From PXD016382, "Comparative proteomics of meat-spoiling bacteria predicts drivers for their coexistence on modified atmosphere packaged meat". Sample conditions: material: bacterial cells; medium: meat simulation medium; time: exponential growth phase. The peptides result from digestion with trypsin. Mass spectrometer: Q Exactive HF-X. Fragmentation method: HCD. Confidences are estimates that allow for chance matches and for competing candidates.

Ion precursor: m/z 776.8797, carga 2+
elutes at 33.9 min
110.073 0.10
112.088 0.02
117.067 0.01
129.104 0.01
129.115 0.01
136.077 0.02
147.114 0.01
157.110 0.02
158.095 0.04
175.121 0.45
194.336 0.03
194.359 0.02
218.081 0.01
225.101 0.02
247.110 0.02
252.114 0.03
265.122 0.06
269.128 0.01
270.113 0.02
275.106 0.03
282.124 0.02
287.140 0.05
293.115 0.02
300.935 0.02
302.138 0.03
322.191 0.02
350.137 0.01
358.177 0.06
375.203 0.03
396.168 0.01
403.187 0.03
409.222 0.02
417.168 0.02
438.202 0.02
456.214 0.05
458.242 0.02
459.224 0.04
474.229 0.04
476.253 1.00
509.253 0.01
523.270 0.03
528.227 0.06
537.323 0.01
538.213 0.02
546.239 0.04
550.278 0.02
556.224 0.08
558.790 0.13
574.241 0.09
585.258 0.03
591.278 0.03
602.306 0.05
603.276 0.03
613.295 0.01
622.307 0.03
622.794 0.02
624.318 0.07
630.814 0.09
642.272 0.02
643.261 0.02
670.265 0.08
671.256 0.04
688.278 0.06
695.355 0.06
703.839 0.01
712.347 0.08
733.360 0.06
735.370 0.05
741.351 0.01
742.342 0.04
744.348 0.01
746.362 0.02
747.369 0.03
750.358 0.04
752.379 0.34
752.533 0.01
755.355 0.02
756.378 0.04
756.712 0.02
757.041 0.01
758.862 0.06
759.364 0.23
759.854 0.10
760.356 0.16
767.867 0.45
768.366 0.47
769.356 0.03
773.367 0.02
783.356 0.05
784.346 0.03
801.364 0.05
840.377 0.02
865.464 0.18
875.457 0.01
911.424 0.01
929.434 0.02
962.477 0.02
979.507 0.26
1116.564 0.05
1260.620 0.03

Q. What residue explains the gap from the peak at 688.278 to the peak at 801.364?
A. The two peaks differ by 113.086; this matches leucine or isoleucine (L/I), residue mass 113.084.

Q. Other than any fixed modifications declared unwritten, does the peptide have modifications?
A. Nope.

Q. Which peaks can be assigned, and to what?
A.
* 110.073 = imm(H)
* 112.088 = imm(R-NH3)
* 129.115 = imm(R)
* 136.077 = imm(Y)
* 157.110 = y(1)-H2O
* 158.095 = y(1)-NH3
* 175.121 = y(1)
* 225.101 = int. SH
* 252.114 = int. HN
* 265.122 = a(2)
* 269.128 = int. ATN-H2O
* 275.106 = b(2)-H2O
* 282.124 = int. GSH
* 287.140 = int. ATN
* 293.115 = b(2)
* 322.191 = y(2)
* 350.137 = b(3)
* 396.168 = int. GSHN
* 409.222 = y(3)
* 456.214 = b(9)-H2O 2+
* 523.270 = y(4)
* 550.278 = y(10)-NH3 2+
* 556.224 = b(5)-H2O
* 558.790 = y(10) 2+
* 602.306 = y(11) 2+
* 622.307 = y(12)-NH3 2+
* 624.318 = y(5)
* 630.814 = y(12) 2+
* 670.265 = b(6)-H2O
* 671.256 = b(6)-NH3
* 688.278 = b(6)
* 695.355 = y(6)
* 703.839 = y(13)-NH3 2+
* 712.347 = y(13) 2+
* 752.379 = y(7)
* 767.867 = p-H2O 2+
* 768.366 = p-NH3 2+
* 773.367 = a(7)
* 783.356 = b(7)-H2O
* 784.346 = b(7)-NH3
* 801.364 = b(7)
* 840.377 = b(8)-H2O
* 865.464 = y(8)
* 929.434 = b(9)
* 962.477 = y(9)-NH3
* 979.507 = y(9)
* 1116.564 = y(10)
* 1260.620 = y(12)

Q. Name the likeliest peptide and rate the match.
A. EYGSHNLGATNSFR (prob. 90%)

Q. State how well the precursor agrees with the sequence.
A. Against the calculated m/z of 776.8606, the error is +24.6 ppm.

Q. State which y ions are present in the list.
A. y1, y2, y3, y4, y5, y6, y7, y8, y9, y10, y11, y12 and y13.

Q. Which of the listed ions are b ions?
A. b2, b3, b6, b7 and b9.

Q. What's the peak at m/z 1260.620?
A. m/z 1260.620 corresponds to y(12), i.e. the last 12 residues (GSHNLGATNSFR), charge 1+.